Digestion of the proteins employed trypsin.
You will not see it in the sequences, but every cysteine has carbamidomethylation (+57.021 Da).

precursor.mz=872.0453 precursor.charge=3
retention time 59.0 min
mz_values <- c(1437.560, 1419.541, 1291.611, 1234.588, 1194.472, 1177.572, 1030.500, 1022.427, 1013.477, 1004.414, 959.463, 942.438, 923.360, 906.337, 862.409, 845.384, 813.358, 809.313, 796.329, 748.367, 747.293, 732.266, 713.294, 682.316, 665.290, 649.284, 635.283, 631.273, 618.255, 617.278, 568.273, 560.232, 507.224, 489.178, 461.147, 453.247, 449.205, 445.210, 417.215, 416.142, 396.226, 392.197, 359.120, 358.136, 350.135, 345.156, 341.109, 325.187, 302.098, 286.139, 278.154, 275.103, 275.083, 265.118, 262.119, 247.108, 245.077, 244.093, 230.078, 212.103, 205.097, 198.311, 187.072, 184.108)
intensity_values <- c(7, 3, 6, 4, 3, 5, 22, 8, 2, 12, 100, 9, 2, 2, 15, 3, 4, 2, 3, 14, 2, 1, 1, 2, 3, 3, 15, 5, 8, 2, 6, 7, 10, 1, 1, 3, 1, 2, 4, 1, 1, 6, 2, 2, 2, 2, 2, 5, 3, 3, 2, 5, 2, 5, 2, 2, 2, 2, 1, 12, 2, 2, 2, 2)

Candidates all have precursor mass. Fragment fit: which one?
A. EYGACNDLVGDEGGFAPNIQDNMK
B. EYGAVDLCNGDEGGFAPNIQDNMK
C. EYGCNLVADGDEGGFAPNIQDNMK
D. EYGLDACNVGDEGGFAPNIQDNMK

Candidate D: EYGLDACNVGDEGGFAPNIQDNMK. The b and y ions that match come to 16 for A, 15 for B, 15 for C and 18 for D.

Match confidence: very strong
Assigned peaks: y8 (959.463), y9 (1030.500), y5 (635.283), y7 (862.409), y6 (748.367), int. PN (212.103), b9-H2O (1004.414), y4 (507.224), y8-NH3 (942.438), b9 (1022.427), y5-NH3 (618.255), b5-H2O (560.232), b14 (1437.560), y3 (392.197), y12 (1291.611), int. PNIQD (568.273), int. PNI (325.187), b6-H2O (631.273), a2 (265.118), y10 (1177.572), b2-H2O (275.103), y11 (1234.588), b14-H2O (1419.541), y7-NH3 (845.384), b11 (1194.472), int. PNIQ (453.247), int. GLD (286.139), b6 (649.284), int. GDE (302.098), b8 (923.360), y5-H2O (617.278), int. CN (275.083), b3 (350.135), b4-H2O (445.210), int. PNIQDN (682.316), y9-NH3 (1013.477), y2 (278.154), int. QDN (358.136), b8-NH3 (906.337), int. PN-CO (184.108), int. GGF (262.119), int. QD (244.093), int. GDEG (359.120), int. DE (245.077), b7 (809.313), int. DA (187.072), int. GF (205.097), int. DN (230.078), int. QDNM (489.178), int. YGLD (449.205), int. DACN (461.147), int. APNI (396.226)